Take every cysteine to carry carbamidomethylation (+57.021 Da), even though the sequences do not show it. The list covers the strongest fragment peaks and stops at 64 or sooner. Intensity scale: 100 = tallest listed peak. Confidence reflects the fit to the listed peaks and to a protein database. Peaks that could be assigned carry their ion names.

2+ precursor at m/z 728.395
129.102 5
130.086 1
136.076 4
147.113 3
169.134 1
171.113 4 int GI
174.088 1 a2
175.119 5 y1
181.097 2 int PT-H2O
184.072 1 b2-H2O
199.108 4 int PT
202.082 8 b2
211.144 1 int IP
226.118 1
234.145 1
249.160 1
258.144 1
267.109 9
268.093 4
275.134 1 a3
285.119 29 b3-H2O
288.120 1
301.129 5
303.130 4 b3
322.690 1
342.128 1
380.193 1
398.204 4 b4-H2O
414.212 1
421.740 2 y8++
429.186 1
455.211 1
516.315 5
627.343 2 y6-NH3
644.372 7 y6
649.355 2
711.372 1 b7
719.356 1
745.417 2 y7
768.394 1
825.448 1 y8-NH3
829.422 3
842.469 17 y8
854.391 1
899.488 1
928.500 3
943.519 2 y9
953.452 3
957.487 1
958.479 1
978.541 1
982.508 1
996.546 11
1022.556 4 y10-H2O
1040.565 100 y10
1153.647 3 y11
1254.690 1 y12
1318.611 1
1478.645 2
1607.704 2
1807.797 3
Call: NSTIPTPTPTTGIR (confidence 0.99)
Elemental formula: C62H106N18O22; Share of listed intensity explained: 70%; Bond coverage: 8 of 13

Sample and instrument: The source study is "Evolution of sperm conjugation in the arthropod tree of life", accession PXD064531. Experimental condition: organism: Cuerna striata; material: spermatostyles (pooled from several males); extract: SDS-PAGE gel slice, in-gel tryptic digest; fraction: gel slice 2. Proteolysis: trypsin. The instrument was Orbitrap Fusion Lumos.